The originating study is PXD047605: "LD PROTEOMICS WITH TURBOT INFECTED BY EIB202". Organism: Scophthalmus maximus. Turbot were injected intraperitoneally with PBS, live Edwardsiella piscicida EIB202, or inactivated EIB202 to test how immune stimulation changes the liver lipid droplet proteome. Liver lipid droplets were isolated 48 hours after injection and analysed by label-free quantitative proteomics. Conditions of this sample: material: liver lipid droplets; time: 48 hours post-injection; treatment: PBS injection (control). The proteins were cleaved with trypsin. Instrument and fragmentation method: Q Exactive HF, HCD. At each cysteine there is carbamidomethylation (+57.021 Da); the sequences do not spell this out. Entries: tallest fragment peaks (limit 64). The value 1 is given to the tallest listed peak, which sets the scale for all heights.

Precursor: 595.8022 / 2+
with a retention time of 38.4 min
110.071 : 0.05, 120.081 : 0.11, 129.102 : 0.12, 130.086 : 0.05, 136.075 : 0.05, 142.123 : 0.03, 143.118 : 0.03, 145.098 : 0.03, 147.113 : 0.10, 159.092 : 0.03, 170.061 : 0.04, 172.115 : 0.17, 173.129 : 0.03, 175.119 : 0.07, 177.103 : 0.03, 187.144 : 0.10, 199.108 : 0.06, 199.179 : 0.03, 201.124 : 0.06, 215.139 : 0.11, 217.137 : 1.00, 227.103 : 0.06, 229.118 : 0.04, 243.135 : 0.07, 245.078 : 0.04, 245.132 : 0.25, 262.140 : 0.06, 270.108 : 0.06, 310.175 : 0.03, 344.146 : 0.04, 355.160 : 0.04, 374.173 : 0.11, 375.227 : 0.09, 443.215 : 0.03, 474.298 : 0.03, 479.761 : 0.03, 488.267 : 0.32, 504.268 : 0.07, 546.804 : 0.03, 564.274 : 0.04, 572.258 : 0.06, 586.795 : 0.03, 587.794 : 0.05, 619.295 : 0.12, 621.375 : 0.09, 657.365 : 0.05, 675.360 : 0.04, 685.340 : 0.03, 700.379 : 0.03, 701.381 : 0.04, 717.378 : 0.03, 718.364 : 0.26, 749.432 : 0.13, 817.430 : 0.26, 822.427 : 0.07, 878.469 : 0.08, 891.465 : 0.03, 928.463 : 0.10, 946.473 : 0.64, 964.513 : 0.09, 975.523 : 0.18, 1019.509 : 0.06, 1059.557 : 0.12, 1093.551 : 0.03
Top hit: MIEVVDEIDK
Match confidence: 99%
Competing matches: n/a
Modifications: none | Monoisotopic mass: 1189.5900 Da | Precursor error: -0.2 ppm | Share of listed intensity explained: 59% | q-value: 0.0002
Fragment ions:
110.071 : 0.05 <none>, 120.081 : 0.11 <none>, 129.102 : 0.12 <y1-H2O+>, 130.086 : 0.05 <y1-NH3+>, 136.075 : 0.05 <none>, 142.123 : 0.03 <none>, 143.118 : 0.03 <none>, 145.098 : 0.03 <none>, 147.113 : 0.10 <y1+>, 159.092 : 0.03 <none>, 170.061 : 0.04 <none>, 172.115 : 0.17 <none>, 173.129 : 0.03 <none>, 175.119 : 0.07 <none>, 177.103 : 0.03 <none>, 187.144 : 0.10 <none>, 199.108 : 0.06 <none>, 199.179 : 0.03 <none>, 201.124 : 0.06 <internal EV-CO>, 215.139 : 0.11 <internal IE-CO>, 217.137 : 1.00 <a2+>, 227.103 : 0.06 <none>, 229.118 : 0.04 <internal EV>, 243.135 : 0.07 <internal IE>, 245.078 : 0.04 <internal DE>, 245.132 : 0.25 <b2+>, 262.140 : 0.06 <y2+>, 270.108 : 0.06 <none>, 310.175 : 0.03 <none>, 344.146 : 0.04 <internal VDE>, 355.160 : 0.04 <none>, 374.173 : 0.11 <b3+>, 375.227 : 0.09 <y3+>, 443.215 : 0.03 <internal EVVD>, 474.298 : 0.03 <none>, 479.761 : 0.03 <none>, 488.267 : 0.32 <none>, 504.268 : 0.07 <y4+>, 546.804 : 0.03 <none>, 564.274 : 0.04 <none>, 572.258 : 0.06 <none>, 586.795 : 0.03 <p-H2O++>, 587.794 : 0.05 <none>, 619.295 : 0.12 <y5+>, 621.375 : 0.09 <none>, 657.365 : 0.05 <none>, 675.360 : 0.04 <none>, 685.340 : 0.03 <none>, 700.379 : 0.03 <none>, 701.381 : 0.04 <none>, 717.378 : 0.03 <none>, 718.364 : 0.26 <y6+>, 749.432 : 0.13 <none>, 817.430 : 0.26 <y7+>, 822.427 : 0.07 <none>, 878.469 : 0.08 <none>, 891.465 : 0.03 <none>, 928.463 : 0.10 <y8-H2O+>, 946.473 : 0.64 <y8+>, 964.513 : 0.09 <none>, 975.523 : 0.18 <none>, 1019.509 : 0.06 <none>, 1059.557 : 0.12 <y9+>, 1093.551 : 0.03 <none>